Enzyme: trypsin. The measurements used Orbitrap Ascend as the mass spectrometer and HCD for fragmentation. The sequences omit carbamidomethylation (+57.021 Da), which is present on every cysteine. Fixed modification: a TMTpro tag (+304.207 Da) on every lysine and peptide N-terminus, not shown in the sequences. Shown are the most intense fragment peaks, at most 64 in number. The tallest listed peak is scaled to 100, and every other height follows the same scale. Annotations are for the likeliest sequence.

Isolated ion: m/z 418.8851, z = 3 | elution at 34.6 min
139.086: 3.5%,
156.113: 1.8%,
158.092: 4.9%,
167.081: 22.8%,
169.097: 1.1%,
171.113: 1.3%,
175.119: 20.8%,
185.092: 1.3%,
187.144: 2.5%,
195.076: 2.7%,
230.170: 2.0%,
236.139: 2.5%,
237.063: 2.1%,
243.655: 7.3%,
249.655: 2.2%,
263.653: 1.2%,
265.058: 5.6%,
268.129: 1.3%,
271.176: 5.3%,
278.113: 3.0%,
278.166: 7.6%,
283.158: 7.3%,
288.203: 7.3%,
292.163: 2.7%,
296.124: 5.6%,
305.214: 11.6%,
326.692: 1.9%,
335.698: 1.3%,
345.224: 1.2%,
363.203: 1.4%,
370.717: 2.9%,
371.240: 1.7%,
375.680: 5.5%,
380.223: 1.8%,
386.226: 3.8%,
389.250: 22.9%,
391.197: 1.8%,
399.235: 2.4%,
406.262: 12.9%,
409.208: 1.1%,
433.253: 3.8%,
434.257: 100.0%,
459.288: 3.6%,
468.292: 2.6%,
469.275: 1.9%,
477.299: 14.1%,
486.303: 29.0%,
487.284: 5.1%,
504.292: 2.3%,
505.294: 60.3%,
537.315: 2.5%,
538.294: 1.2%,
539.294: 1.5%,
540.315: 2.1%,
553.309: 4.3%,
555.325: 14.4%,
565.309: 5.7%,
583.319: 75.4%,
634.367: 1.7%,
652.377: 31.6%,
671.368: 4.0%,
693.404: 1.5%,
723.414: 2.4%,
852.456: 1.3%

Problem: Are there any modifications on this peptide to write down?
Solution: Yes, list phosphorylation on S4.

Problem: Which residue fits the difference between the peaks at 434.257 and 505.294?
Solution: The gap is 71.037, which matches alanine (A), residue mass 71.037.

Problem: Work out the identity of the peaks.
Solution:
m/z 175.119: y1
m/z 288.203: y2
m/z 389.250: y3
m/z 486.303: y4
m/z 243.655: y4^2
m/z 375.680: y6^2
m/z 434.257: b1
m/z 505.294: b2
m/z 158.092: y1-NH3
m/z 271.176: y2-NH3
m/z 371.240: y3-H2O
m/z 468.292: y4-H2O
m/z 469.275: y4-NH3
m/z 555.325: y5-H3PO4
m/z 278.166: y5-H3PO4^2
m/z 652.377: y6-H3PO4
m/z 326.692: y6-H3PO4^2
m/z 723.414: y7-H3PO4
m/z 487.284: b2-H2O
m/z 671.368: b4-H3PO4
m/z 406.262: a1
m/z 477.299: a2
m/z 386.226: precursor-H3PO4^3
m/z 169.097: internal AP
m/z 237.063: internal PS(+79.97)-CO
m/z 265.058: internal PS(+79.97)
m/z 305.214: tag ion

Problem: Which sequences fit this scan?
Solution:
1. EAPS(+79.97)PTLR [0.99]

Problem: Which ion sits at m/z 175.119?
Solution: It is y1 at m/z 175.119: the last residue (R), charge 1+.

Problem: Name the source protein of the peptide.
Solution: Adenomatous polyposis coli protein (APC, P25054), residues 2446 to 2453.

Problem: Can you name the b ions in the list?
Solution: b1 and b2.

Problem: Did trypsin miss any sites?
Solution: Zero.